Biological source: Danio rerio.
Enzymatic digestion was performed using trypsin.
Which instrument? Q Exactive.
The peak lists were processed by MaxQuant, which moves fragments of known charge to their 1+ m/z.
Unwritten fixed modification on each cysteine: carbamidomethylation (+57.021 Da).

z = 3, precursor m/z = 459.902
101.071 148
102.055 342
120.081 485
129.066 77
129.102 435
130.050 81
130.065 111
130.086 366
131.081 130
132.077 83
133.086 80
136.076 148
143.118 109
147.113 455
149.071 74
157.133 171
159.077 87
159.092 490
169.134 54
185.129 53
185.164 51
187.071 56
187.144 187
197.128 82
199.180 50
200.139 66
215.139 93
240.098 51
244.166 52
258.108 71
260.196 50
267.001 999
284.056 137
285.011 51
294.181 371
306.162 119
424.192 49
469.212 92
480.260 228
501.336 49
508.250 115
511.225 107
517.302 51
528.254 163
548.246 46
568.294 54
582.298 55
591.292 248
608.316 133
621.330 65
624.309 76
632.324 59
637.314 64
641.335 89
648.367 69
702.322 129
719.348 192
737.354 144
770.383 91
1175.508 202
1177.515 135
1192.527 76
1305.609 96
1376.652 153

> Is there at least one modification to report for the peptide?
Negative.

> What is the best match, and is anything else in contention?
- NQRELEQWFK (99%)

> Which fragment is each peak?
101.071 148 imm Q
102.055 342 imm E
120.081 485 imm F
129.066 77 n/a
129.102 435 y1-H2O
130.050 81 n/a
130.065 111 n/a
130.086 366 y1-NH3
131.081 130 n/a
132.077 83 n/a
133.086 80 n/a
136.076 148 n/a
143.118 109 n/a
147.113 455 y1
149.071 74 n/a
157.133 171 n/a
159.077 87 n/a
159.092 490 imm W
169.134 54 n/a
185.129 53 n/a
185.164 51 n/a
187.071 56 n/a
187.144 187 n/a
197.128 82 n/a
199.180 50 n/a
200.139 66 n/a
215.139 93 n/a
240.098 51 n/a
244.166 52 n/a
258.108 71 n/a
260.196 50 n/a
267.001 999 n/a
284.056 137 n/a
285.011 51 n/a
294.181 371 y2
306.162 119 n/a
424.192 49 n/a
469.212 92 n/a
480.260 228 y3
501.336 49 n/a
508.250 115 n/a
511.225 107 b4-NH3
517.302 51 n/a
528.254 163 b4
548.246 46 n/a
568.294 54 y8²⁺
582.298 55 n/a
591.292 248 y4-NH3
608.316 133 y4
621.330 65 n/a
624.309 76 b5-NH3
632.324 59 y9²⁺
637.314 64 n/a
641.335 89 b5
648.367 69 n/a
702.322 129 n/a
719.348 192 y5-H2O
737.354 144 y5
770.383 91 b6
1175.508 202 n/a
1177.515 135 n/a
1192.527 76 n/a
1305.609 96 n/a
1376.652 153 n/a

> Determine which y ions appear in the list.
y1, y2, y3, y4, y5, y8 and y9.

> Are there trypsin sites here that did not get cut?
missed=1; after R3.

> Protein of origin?
Keratin, type 1, gene 19d (krt1-19d, Q1LXK0), residues 256 to 265.

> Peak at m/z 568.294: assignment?
m/z 568.294 is identified as y8²⁺, representing the last 8 residues (RELEQWFK), charge 2+.